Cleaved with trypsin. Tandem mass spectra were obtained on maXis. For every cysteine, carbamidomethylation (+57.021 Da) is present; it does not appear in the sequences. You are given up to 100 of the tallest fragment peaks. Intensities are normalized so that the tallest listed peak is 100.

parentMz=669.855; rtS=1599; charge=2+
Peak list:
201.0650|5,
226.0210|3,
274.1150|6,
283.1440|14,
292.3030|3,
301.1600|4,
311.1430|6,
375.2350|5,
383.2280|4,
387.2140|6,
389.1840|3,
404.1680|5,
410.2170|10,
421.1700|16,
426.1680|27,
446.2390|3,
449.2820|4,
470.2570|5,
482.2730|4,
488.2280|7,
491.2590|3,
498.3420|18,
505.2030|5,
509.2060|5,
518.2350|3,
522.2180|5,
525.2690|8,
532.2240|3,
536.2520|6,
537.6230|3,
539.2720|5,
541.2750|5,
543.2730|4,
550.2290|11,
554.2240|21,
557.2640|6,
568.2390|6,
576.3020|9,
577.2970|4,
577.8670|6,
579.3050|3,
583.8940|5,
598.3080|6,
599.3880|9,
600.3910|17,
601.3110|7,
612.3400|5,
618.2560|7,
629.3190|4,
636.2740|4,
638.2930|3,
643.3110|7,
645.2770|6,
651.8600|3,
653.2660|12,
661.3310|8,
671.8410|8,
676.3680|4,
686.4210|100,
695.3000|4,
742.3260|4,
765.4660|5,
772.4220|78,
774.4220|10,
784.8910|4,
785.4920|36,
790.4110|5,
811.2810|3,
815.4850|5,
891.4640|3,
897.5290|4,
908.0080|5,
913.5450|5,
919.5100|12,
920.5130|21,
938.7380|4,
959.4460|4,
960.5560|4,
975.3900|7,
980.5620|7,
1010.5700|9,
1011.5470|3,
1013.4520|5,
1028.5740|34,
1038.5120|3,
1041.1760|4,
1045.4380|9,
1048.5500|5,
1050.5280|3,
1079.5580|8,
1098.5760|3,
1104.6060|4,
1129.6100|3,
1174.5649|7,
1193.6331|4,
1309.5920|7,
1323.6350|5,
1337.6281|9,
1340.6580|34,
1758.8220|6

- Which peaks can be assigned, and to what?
  498.3420 -> y4; 599.3880 -> y5; 686.4210 -> y6; 785.4920 -> y7; 913.5450 -> y8; 1028.5740 -> y9; 311.1430 -> b2; 426.1680 -> b3; 554.2240 -> b4; 1010.5700 -> y9-H2O; 1011.5470 -> y9-NH3; 636.2740 -> b5-NH3; 283.1440 -> a2

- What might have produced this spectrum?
  FYN(+0.98)QVSTPLLR - firm, 99%

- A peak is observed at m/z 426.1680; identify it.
  m/z 426.1680 is b3: the first 3 residues (FYN), charge 1+.

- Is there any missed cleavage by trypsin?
  Missed cleavages: none.

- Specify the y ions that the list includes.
  y4, y5, y6, y7, y8 and y9.

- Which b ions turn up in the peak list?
  b2, b3 and b4.